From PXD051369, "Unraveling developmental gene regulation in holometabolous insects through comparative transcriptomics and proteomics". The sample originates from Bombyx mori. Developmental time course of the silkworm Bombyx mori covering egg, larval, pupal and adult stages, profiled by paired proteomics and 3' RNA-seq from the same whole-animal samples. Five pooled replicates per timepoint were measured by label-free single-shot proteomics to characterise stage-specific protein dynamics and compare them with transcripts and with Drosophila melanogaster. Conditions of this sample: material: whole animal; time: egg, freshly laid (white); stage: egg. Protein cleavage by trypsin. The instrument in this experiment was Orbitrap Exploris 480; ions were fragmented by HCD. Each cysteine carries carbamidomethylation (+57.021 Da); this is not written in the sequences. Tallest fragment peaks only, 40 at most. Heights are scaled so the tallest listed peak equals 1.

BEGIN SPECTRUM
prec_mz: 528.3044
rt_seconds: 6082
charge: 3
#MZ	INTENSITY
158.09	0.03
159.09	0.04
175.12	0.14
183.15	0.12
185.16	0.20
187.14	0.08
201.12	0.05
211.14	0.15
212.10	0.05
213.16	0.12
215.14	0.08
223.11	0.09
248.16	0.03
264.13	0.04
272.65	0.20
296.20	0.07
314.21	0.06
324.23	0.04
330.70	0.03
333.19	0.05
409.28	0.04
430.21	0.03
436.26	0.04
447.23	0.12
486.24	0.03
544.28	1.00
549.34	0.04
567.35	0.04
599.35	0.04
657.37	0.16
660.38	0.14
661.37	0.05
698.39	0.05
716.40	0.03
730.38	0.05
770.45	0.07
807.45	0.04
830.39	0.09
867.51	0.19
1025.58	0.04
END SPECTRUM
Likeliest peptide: IVTLMSAPIIPNSAR
Est. probability: 99%
Could also be: none close
Mods: none
Error: +0.1 ppm
Bonds covered: 10 of 14
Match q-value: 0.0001
Observed mass: 1581.891 Da
Residues whose order the peaks leave open: I1-V2, L4-M5, S6-A7, S13-A14
What each peak is:
158.09 → y1-NH3
175.12 → y1
183.15 → PI-CO internal
185.16 → a2
187.14 → TL-CO internal
201.12 → VT internal
211.14 → PI internal
212.10 → PN internal
213.16 → b2
215.14 → TL internal
264.13 → y5-NH3(2+)
272.65 → y5(2+)
296.20 → b3-H2O
314.21 → b3
324.23 → PII internal
333.19 → y3
409.28 → b4-H2O
430.21 → y4-NH3
447.23 → y4
544.28 → y5
657.37 → y6
698.39 → b7-H2O
716.40 → b7
770.45 → y7
867.51 → y8
1025.58 → y10